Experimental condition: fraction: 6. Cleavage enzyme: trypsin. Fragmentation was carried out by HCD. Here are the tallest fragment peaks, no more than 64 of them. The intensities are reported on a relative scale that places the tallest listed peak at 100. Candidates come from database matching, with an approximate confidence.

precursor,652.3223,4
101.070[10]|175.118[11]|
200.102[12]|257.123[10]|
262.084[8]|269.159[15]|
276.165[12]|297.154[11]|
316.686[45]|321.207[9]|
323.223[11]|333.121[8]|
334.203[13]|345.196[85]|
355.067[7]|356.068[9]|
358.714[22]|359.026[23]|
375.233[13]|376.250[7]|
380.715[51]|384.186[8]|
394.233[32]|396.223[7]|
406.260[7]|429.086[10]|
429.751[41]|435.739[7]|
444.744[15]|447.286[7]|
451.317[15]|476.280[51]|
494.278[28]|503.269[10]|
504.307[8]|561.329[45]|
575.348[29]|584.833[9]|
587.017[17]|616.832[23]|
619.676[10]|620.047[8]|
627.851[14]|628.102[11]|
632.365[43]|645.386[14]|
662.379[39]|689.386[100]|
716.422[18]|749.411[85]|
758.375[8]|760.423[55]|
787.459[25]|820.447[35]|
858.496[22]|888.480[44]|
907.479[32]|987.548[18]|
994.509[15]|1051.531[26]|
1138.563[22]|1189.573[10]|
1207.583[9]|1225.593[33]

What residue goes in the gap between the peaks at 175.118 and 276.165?
Delta = 101.047; match: threonine (T) (residue mass 101.048).

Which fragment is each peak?
y1 +R: 175.118
y2 +T: 276.165
y3 +V: 375.233
y4 +T: 476.280
y5 +V: 575.348
y6 +S: 662.379
y7 +S: 749.411
y8 +A: 820.447
y9 +S: 907.479
y10 +S: 994.509
y11 +G: 1051.531
y12 +S: 1138.563
y13 +S: 1225.593
b1 +(tmtpro)-A: 376.250
b2 +A: 447.286
b3 +G: 504.307
b4 +G: 561.329
b5 +A: 632.365
b6 +G: 689.386
b7 +A: 760.423
b8 +Q: 888.480
b9 +V: 987.548
y13-H2O: 1207.583
int(AQ): 200.102
int(GAQ): 257.123
Q immonium: 101.070

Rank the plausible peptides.
(tmtpro)-AAGGAGAQVGGS(ph)ISSGSSASSVTVTR, probability 90% / (tmtpro)-AAGGAGAQVGGSIS(ph)SGSSASSVTVTR, probability 10%

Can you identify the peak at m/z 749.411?
m/z 749.411 is assigned as y7, that is, the last 7 residues (SSVTVTR), charge 1+.

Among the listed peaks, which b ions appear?
b1, b2, b3, b4, b5, b6, b7, b8 and b9.